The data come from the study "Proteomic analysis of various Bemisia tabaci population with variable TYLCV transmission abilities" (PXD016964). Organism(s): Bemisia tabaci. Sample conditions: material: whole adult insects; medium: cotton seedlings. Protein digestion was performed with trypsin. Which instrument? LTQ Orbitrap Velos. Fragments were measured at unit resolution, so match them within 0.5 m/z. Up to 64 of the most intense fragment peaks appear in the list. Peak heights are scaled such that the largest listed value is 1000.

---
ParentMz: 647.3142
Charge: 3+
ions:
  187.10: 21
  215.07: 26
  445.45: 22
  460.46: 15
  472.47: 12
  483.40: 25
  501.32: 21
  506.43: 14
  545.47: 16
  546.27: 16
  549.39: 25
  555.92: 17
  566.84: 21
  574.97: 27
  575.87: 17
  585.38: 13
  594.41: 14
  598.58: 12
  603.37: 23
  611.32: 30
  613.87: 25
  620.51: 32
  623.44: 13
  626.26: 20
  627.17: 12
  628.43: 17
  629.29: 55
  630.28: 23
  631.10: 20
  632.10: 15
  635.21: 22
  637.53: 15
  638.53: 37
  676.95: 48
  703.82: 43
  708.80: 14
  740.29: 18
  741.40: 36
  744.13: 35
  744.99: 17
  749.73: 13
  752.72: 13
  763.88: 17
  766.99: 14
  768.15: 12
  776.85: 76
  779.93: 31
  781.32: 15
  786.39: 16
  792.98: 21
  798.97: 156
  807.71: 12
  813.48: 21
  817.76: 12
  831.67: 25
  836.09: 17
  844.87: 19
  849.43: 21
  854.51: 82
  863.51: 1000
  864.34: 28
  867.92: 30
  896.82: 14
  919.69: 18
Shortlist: {"TLEDELEVIEGM[Oxidation]KFDR": "99%"}
Elemental formula: C83H134N20O31S; Bond coverage: 5 of 15; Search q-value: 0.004; Taxon: Bemisia tabaci; Residues the ladder does not order: T1-L2, E7-R16
Annotation:
- 187.10: a2
- 215.07: b2
- 620.51: y10^2
- 676.95: y11^2
- 741.40: y12^2
- 798.97: y13^2
- 854.51: y14-18^2
- 863.51: y14^2